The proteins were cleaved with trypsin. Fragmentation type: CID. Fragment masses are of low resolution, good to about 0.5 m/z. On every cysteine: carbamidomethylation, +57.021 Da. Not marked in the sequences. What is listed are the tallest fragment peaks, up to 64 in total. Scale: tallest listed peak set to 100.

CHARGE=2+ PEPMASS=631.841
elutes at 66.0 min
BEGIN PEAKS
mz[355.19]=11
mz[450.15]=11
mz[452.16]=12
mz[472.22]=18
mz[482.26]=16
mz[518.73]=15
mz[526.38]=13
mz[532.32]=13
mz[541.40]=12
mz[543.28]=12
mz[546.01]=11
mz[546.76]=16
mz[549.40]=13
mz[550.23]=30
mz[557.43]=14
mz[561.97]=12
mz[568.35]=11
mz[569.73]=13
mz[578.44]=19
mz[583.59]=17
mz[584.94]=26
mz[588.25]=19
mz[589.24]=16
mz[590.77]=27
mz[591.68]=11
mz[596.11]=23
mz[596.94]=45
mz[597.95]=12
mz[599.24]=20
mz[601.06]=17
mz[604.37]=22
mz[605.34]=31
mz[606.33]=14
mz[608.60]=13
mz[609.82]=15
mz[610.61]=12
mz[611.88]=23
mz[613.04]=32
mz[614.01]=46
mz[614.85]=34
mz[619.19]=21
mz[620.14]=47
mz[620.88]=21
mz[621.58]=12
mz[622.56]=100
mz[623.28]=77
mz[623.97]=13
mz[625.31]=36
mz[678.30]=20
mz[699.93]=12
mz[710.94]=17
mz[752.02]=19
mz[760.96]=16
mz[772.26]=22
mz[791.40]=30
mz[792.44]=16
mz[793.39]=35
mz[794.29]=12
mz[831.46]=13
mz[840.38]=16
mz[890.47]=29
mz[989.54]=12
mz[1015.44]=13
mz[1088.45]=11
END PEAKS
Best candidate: DGTVVLQFEVR, 99%
Modifications: none | Monoisotopic mass: 1261.6667 Da | Share of listed intensity explained: 21% | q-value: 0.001 | Measured neutral mass: 1261.667 Da | Residues whose order the peaks leave open: D1-G2, F8-V10
Fragment ions: 550.23 (y4); 678.30 (y5); 791.40 (y6); 890.47 (y7); 989.54 (y8); 546.01 (y9^2+); 472.22 (b5); 1088.45 (b10); 355.19 (b4-H2O); 622.56 (precursor-H2O^2+); 792.44 (y6 13C)